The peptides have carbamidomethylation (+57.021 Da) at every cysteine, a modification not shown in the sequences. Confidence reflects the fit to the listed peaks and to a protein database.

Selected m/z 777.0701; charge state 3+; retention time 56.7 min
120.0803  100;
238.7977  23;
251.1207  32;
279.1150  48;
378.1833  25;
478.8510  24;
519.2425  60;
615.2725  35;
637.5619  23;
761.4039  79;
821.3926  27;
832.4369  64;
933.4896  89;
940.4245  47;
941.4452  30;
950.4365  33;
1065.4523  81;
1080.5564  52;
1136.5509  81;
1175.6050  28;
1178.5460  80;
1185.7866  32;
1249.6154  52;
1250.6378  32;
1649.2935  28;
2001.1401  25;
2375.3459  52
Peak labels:
mz,ion
761.4039,y7
832.4369,y8
933.4896,y9
1080.5564,y10
615.2725,b5
940.4245,b8
519.2425,b9++
1136.5509,b10
1249.6154,b11
950.4365,b17++
941.4452,b17-H2O++
120.0803,imm. F
Candidate sequences:
- AMQFHPVEPVLFTASEDGLIK 0.90
Modified residues: none
Formula: C107H165N25O31S
Calculated mass: 2328.1824 Da
Explained intensity: 56%
Bonds covered: 9 of 20
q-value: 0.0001
Protein: Striatin N-terminal domain-containing protein (cash-1, A0A486WY88)
Protein's organism: Caenorhabditis elegans
Measured neutral mass: 2328.188 Da
Residues whose order the peaks leave open: A1-H5, P6-E8, S15-D17, G18-K21

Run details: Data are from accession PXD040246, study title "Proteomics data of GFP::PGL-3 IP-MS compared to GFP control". The sample comes from Caenorhabditis elegans. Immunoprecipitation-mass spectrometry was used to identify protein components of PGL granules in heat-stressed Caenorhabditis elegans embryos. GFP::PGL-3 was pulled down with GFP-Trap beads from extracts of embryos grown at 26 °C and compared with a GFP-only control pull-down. The sample: material: embryos; treatment: heat stress (26 °C); extract: GFP-Trap immunoprecipitation. Protein cleavage by trypsin. Fragmentation was carried out by HCD, with Orbitrap Exploris 480 as the instrument.